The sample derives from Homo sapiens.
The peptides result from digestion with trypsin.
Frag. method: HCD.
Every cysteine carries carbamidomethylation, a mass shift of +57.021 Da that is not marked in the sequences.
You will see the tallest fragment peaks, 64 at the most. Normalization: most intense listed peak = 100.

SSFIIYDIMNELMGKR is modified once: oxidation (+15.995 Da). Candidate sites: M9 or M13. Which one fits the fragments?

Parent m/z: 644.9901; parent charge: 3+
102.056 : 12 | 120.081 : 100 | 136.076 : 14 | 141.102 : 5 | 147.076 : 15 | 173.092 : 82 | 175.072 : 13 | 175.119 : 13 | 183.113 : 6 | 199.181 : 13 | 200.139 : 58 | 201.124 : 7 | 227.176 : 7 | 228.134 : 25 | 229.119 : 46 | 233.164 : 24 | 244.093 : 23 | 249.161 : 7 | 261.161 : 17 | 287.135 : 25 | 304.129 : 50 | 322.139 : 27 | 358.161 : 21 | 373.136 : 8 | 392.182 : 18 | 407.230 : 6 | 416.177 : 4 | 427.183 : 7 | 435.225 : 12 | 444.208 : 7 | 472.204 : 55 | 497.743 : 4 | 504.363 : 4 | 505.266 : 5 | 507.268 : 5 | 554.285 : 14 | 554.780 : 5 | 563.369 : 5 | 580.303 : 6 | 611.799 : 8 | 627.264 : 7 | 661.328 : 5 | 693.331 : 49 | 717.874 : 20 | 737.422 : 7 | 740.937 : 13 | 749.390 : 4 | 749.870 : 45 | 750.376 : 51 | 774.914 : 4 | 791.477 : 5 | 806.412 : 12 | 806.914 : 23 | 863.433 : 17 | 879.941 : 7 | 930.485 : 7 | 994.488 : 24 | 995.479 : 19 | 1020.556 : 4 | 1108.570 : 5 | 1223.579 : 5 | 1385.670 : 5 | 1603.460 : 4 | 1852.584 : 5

Evidence: y4 at 507.268, y6 at 749.390 and y7 at 863.433. Fits M13. Does not fit M9. The modified residue is M13: SSFIIYDIMNELM(+15.99)GKR.

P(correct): 99%
Ions assigned: 175.12 is y1; 507.27 is y4; 749.39 is y6; 863.43 is y7; 994.49 is y8; 497.74 is y8^2; 554.29 is y9^2; 611.80 is y10^2; 1385.67 is y11; 693.33 is y11^2; 749.87 is y12^2; 806.41 is y13^2; 175.07 is b2; 322.14 is b3; 435.23 is b4; 879.94 is b15^2; 930.49 is y8-64; 661.33 is y11-64^2; 717.87 is y12-64^2; 304.13 is b3-18; 147.08 is a2; 407.23 is a4; 392.18 is internal-IYD; 505.27 is internal-IIYD; 102.06 is imm E; 120.08 is imm F; 136.08 is imm Y; 750.38 is y12^2 13C; 806.91 is y13^2 13C